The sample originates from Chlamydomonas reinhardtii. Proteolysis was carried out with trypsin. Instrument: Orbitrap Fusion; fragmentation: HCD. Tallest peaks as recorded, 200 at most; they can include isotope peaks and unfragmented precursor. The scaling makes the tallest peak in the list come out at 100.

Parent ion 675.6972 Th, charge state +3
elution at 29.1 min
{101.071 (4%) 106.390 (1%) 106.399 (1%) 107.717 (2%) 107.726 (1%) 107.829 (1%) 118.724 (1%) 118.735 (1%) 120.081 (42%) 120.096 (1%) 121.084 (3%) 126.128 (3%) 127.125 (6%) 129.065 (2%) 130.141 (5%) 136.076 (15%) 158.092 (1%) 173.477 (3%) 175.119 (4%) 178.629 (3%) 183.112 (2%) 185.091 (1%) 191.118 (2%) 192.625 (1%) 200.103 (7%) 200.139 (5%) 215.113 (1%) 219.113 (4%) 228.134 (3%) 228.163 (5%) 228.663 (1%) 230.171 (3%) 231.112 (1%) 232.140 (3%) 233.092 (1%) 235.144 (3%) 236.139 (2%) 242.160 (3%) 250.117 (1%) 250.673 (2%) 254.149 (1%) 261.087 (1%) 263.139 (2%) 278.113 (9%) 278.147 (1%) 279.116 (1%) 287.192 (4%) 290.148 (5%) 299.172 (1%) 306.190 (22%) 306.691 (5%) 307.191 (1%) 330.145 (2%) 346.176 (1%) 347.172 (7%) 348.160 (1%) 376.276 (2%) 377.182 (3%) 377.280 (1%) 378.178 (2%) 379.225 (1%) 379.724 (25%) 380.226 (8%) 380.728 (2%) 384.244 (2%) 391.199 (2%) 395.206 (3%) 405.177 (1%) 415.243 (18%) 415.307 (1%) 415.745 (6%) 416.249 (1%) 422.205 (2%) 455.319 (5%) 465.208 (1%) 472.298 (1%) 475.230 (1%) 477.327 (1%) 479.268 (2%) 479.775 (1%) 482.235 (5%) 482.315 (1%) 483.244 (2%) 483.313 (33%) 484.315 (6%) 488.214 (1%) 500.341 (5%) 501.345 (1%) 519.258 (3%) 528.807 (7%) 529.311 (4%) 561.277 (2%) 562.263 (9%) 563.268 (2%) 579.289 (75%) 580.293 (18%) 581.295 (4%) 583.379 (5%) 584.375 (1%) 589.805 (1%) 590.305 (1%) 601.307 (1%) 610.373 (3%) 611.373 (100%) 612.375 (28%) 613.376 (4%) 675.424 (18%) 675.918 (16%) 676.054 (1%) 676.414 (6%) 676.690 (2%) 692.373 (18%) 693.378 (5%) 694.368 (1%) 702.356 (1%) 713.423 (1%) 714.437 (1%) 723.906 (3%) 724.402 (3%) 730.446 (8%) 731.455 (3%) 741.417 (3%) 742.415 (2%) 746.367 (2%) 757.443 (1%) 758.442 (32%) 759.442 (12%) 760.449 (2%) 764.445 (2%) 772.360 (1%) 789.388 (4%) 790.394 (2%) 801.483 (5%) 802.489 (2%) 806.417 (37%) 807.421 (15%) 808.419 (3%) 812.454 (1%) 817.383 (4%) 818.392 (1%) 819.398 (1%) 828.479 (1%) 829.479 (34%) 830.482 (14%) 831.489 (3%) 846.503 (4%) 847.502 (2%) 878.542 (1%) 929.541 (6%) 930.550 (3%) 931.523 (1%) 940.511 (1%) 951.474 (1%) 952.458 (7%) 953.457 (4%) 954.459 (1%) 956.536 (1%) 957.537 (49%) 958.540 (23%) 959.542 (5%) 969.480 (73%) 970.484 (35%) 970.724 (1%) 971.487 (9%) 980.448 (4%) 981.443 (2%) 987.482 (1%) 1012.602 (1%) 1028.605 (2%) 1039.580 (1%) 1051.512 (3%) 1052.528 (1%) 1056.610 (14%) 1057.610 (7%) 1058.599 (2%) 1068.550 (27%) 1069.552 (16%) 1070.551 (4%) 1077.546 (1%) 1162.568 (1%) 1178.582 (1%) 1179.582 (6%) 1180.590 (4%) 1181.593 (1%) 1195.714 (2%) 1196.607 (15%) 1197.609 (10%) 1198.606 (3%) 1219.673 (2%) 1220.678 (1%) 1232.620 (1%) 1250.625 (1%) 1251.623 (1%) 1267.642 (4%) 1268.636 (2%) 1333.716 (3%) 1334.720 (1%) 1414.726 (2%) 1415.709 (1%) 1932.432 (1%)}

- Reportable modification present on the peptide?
  Yes. Modification list: a TMT 6/10/11-plex tag on the N-terminus.

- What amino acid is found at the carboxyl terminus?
  Arginine, symbol R.

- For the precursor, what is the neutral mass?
  It comes to 2024.070 Da, via (m/z − 1.00728) × 3.

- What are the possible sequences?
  {"(+229.16)-GPVQFAQVYNLPSYGR": "confident, 99%"}

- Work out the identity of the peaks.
  175.119 [y1], 232.140 [y2], 395.206 [y3], 482.235 [y4], 579.289 [y5], 290.148 [y5++], 692.373 [y6], 806.417 [y7], 969.480 [y8], 1068.550 [y9], 1196.607 [y10], 1267.642 [y11], 1414.726 [y12], 287.192 [b1], 384.244 [b2], 483.313 [b3], 611.373 [b4], 758.442 [b5], 829.479 [b6], 957.537 [b7], 1056.610 [b8], 1219.673 [b9], 1333.716 [b10], 158.092 [y1-NH3], 215.113 [y2-NH3], 378.178 [y3-NH3], 465.208 [y4-NH3], 561.277 [y5-H2O], 562.263 [y5-NH3], 789.388 [y7-NH3], 951.474 [y8-H2O], 952.458 [y8-NH3], 1179.582 [y10-NH3], 589.805 [y10-H2O++], 1250.625 [y11-NH3], 741.417 [b5-NH3], 812.454 [b6-NH3], 940.511 [b7-NH3], 1039.580 [b8-NH3], 455.319 [a3], 583.379 [a4], 730.446 [a5], 801.483 [a6], 929.541 [a7], 1028.605 [a8], 185.091 [int. PS], 191.118 [int. FA-CO], 200.103 [int. AQ], 200.139 [int. VQ-CO], 219.113 [int. FA], 228.134 [int. VQ], 235.144 [int. VY-CO], 250.117 [int. YN-CO], 263.139 [int. VY], 278.113 [int. YN], 299.172 [int. AQV], 347.172 [int. QFA], 377.182 [int. VYN], 391.199 [int. QVY], 405.177 [int. PSYG], 475.230 [int. QFAQ], 101.071 [imm(Q)], 120.081 [imm(F)], 136.076 [imm(Y)], 230.171 [tag ion], 126.128 [reporter], 127.125 [reporter], 130.141 [reporter], 121.084 [imm(F) isotope], 279.116 [int. YN isotope], 484.315 [b3 isotope], 563.268 [y5-NH3 isotope], 580.293 [y5 isotope], 581.295 [y5 2nd isotope], 590.305 [y10-H2O++ isotope], 612.375 [b4 isotope], 613.376 [b4 2nd isotope], 693.378 [y6 isotope], 731.455 [a5 isotope], 742.415 [b5-NH3 isotope], 759.442 [b5 isotope], 760.449 [b5 2nd isotope], 790.394 [y7-NH3 isotope], 802.489 [a6 isotope], 807.421 [y7 isotope], 808.419 [y7 2nd isotope], 830.482 [b6 isotope], 831.489 [b6 2nd isotope], 930.550 [a7 isotope], 953.457 [y8-NH3 isotope], 954.459 [y8-NH3 2nd isotope], 958.540 [b7 isotope], 959.542 [b7 2nd isotope], 970.484 [y8 isotope], 971.487 [y8 2nd isotope], 1057.610 [b8 isotope], 1069.552 [y9 isotope], 1070.551 [y9 2nd isotope], 1180.590 [y10-NH3 isotope], 1181.593 [y10-NH3 2nd isotope], 1197.609 [y10 isotope], 1198.606 [y10 2nd isotope], 1220.678 [b9 isotope], 1251.623 [y11-NH3 isotope], 1268.636 [y11 isotope], 1334.720 [b10 isotope]

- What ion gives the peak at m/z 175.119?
  You are looking at y1 at m/z 175.119, which corresponds to the last residue (R), charge 1+.

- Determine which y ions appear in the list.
  y1, y2, y3, y4, y5, y6, y7, y8, y9, y10, y11 and y12.